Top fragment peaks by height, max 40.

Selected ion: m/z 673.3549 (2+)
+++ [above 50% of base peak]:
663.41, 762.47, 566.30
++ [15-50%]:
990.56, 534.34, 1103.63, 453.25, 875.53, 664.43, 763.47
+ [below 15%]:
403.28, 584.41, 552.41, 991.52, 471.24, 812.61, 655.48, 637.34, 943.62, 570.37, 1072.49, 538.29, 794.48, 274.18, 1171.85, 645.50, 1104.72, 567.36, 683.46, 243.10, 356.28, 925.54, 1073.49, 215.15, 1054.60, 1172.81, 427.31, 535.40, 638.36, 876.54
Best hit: ELIDLVEMEVR, probability 99%
Mods: none; Formula: C58H100N14O20S; Mass error: -0.5 ppm; Backbone bonds with an ion: 9 of 10; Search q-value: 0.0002; Order not fixed by the main ion series: E1-L2
Peak assignments:
  215.15 a2
  243.10 b2
  274.18 y2
  356.28 b3
  403.28 y3
  453.25 b4-18
  471.24 b4
  534.34 y4
  535.40 y4 isotope
  552.41 y9^2+
  566.30 b5-18
  567.36 b5-18 isotope
  584.41 b5
  645.50 y5-18
  655.48 a6
  663.41 y5
  683.46 b6
  762.47 y6
  763.47 y6 isotope
  794.48 b7-18
  812.61 b7
  875.53 y7
  876.54 y7 isotope
  925.54 b8-18
  943.62 b8
  990.56 y8
  991.52 y8 isotope
  1054.60 b9-18
  1072.49 b9
  1073.49 b9 isotope
  1103.63 y9
  1104.72 y9 isotope
  1171.85 b10
  1172.81 b10 isotope

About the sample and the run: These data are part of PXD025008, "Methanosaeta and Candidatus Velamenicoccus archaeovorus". Experimental condition: run type: fraction series; organism: Methanosaeta and Candidatus Velamenicoccus archaeovorus (enrichment culture); material: cells; medium: methanogenic medium with limonene as carbon source; extract: 10 000 S pellet (10kS cells); fraction: gel slice 02. Digestion was done with trypsin. MS instrument: LTQ Orbitrap Velos | fragmentation: CID. MS2 resolution: low (0.5 m/z tolerance).